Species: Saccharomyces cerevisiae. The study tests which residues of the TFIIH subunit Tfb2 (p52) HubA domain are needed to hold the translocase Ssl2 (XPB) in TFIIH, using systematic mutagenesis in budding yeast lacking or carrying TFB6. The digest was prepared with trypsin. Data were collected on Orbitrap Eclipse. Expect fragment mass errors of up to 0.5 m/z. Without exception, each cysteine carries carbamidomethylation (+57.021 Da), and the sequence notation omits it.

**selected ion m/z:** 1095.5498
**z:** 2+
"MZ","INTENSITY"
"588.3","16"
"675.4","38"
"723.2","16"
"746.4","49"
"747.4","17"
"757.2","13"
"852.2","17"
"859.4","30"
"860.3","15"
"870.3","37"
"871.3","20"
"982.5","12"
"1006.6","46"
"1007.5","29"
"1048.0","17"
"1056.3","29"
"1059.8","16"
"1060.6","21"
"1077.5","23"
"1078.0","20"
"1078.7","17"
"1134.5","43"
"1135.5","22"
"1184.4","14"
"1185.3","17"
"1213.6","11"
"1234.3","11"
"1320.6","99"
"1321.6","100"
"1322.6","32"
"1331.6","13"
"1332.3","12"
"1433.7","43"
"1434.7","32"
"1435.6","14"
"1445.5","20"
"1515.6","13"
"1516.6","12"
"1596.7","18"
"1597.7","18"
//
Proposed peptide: FMDEAYIWQFLASLALSGK
Probability correct: 0.99
Modifications: none; Chemical formula: C104H152N22O28S; Cleavages seen: 9 of 18; Residues the ladder does not order: F1-A5, L14-K19
Marked peaks: y6 588.3, y7 675.4, y8 746.4, y8 isotope 747.4, b6 757.2, b7-H2O 852.2, y9 859.4, y9 isotope 860.3, b7 870.3, b7 isotope 871.3, y10 1006.6, y10 isotope 1007.5, b8 1056.3, y11 1134.5, y11 isotope 1135.5, b9 1184.4, y12 1320.6, y12 isotope 1321.6, b10 1331.6, y13 1433.7, y13 isotope 1434.7, b12 1515.6, b12 isotope 1516.6, y14 1596.7, y14 isotope 1597.7